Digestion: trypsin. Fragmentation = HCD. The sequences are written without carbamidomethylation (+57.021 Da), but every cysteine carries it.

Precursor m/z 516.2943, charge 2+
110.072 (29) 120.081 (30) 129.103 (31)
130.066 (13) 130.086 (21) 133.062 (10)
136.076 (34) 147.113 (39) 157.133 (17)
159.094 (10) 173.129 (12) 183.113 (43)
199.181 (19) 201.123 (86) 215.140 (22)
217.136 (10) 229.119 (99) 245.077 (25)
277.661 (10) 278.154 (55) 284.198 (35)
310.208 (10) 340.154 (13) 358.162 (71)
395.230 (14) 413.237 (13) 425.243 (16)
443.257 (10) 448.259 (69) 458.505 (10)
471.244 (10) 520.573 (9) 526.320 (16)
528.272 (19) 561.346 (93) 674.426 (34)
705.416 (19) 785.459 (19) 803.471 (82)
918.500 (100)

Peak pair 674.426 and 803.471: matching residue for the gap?
The gap is 129.045, which matches glutamate (E), residue mass 129.043.

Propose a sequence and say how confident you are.
LDEIIGLMK
ID confidence: 99%
Competing matches: n/a

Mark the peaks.
918.500 [y_8], 229.119 [b_2], 561.346 [y_5], 201.123 [a_2], 803.471 [y_7], 358.162 [b_3], 448.259 [y_4], 278.154 [y_2], 147.113 [y_1], 284.198 [int(IIG)], 674.426 [y_6], 129.103 [y_1-H2O], 245.077 [int(DE)], 130.086 [y_1-NH3], 785.459 [y_7-H2O], 413.237 [int(EIIG)], 340.154 [b_3-H2O], 471.244 [b_4]

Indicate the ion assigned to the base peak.
m/z 918.500 is assigned as y_8, that is, the last 8 residues (DEIIGLMK), charge 1+.

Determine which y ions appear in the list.
y1, y2, y4, y5, y6, y7 and y8.

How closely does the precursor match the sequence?
That is an error of +0.8 ppm, since the calculated m/z is 516.2939.

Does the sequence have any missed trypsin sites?
The peptide contains none.